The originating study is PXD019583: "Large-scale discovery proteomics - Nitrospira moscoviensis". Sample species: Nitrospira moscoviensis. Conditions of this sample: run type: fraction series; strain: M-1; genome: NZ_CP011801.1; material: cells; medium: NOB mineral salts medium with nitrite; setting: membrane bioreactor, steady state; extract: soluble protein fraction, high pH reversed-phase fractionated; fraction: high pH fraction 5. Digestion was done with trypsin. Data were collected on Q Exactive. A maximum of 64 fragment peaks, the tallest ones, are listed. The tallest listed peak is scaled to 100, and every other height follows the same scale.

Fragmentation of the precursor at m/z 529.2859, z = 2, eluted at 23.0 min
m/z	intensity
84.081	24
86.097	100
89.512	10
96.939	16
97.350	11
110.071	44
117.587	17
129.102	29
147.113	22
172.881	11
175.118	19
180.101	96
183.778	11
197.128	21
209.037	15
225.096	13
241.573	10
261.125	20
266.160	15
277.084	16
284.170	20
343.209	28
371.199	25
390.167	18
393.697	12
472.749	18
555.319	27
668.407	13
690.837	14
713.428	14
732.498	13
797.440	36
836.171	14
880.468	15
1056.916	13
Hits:
  LM(+15.99)EIALSHK (99%)
Mods: oxidation on M2 | Theoretical neutral mass: 1056.5638 Da | Precursor mass error: -6.2 ppm | Explained intensity: 58% | Bond coverage: 7 of 8 | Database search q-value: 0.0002 | Protein match: Uncharacterized protein (NITMOv2_3620, A0A0K2GHC3) | Precursor neutral mass: 1056.557 Da | Order taken from the database: A5-L6
Matched peaks:
mz,ion
147.113,y1+
284.170,y2+
371.199,y3+
555.319,y5+
668.407,y6+
797.440,y7+
472.749,y8++
261.125,b2+
390.167,b3+
129.102,y1-H2O+
266.160,y2-H2O+
197.128,b2-CH4SO+
225.096,int(SH)
277.084,int(M(+15.99)E)
84.081,immonium K-NH3
86.097,immonium L/I
110.071,immonium H